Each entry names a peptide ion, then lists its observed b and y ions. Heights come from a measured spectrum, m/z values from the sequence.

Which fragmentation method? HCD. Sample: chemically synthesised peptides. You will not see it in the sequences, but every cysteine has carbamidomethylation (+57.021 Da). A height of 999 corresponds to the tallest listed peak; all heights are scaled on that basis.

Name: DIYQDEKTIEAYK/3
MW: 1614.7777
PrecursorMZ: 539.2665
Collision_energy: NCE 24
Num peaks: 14
147.113 21 y1
229.118 96 b2
310.176 8 y2
381.213 12 y3
491.266 29 y8++
510.256 12 y4
548.780 33 y9++
612.809 77 y10++
694.341 999 y11++
724.388 24 y6
852.483 11 y7
981.525 47 y8
993.452 7 b8
1096.552 20 y9

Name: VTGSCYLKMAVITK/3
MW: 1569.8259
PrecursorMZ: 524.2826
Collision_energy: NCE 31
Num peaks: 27
147.113 152 y1
201.123 245 b2
248.160 328 y2
258.145 6 b3
345.177 4 b4
361.245 114 y3
395.746 9 y7++
452.288 4 y8++
460.313 43 y4
520.749 4 b9++
531.350 51 y5
533.820 23 y9++
556.267 9 b10++
613.835 118 y10++
657.351 130 y11++
662.391 110 y6
685.862 925 y12++
736.386 999 y13++
781.355 3 b7
790.486 116 y7
903.570 71 y8
909.450 3 b8
1040.490 3 b9
1066.633 48 y9
1111.527 50 b10
1210.596 3 b11
1313.696 3 y11

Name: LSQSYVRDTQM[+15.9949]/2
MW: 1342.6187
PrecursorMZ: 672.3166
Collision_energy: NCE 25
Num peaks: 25
166.053 778 y1
201.123 187 b2
294.112 194 y2
329.182 130 b3
395.159 82 y3
416.214 204 b4
464.713 12 y7++
508.229 6 y8++
510.186 80 y4
525.764 29 b9++
572.259 568 y9++
579.277 123 b5
589.794 99 b10++
615.775 310 y10++
666.288 711 y5
678.346 86 b6
765.356 858 y6
834.447 113 b7
928.419 527 y7
949.474 103 b8
1015.451 999 y8
1050.521 246 b9
1143.510 159 y9
1178.580 476 b10
1230.542 113 y10

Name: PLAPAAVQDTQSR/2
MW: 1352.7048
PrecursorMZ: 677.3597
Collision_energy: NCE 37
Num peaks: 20
175.119 59 y1
211.144 720 b2
262.151 21 y2
282.181 215 b3
379.234 29 b4
390.210 28 y3
417.209 4 y7++
450.271 15 b5
491.257 322 y4
521.308 20 b6
536.773 111 y10++
572.291 6 y11++
606.284 122 y5
734.343 295 y6
833.411 233 y7
904.448 311 y8
975.485 276 y9
1072.538 999 y10
1143.575 299 y11
1256.659 74 y12

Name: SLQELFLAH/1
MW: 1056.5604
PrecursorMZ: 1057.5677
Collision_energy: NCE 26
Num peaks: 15
156.077 227 y1
201.123 15 b2
227.114 248 y2
329.182 96 b3
340.198 592 y3
458.225 395 b4
487.266 579 y4
571.309 619 b5
600.350 268 y5
718.377 999 b6
729.393 165 y6
831.461 764 b7
857.452 196 y7
902.498 855 b8
970.536 21 y8

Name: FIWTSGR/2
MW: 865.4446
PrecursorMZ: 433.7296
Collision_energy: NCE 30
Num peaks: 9
175.119 44 y1
232.140 11 y2
261.160 57 b2
303.653 11 y5++
319.172 63 y3
360.195 4 y6++
420.220 209 y4
606.299 999 y5
719.383 51 y6

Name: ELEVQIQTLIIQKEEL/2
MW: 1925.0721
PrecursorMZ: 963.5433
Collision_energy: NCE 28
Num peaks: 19
132.102 106 y1
243.134 675 b2
372.177 999 b3
390.187 64 y3
471.245 319 b4
518.282 929 y4
599.304 419 b5
646.341 582 y5
712.388 329 b6
759.425 709 y6
872.509 316 y7
941.494 150 b8
985.593 99 y8
1054.578 149 b9
1086.641 215 y9
1167.662 84 b10
1214.699 226 y10
1327.783 252 y11
1455.842 151 y12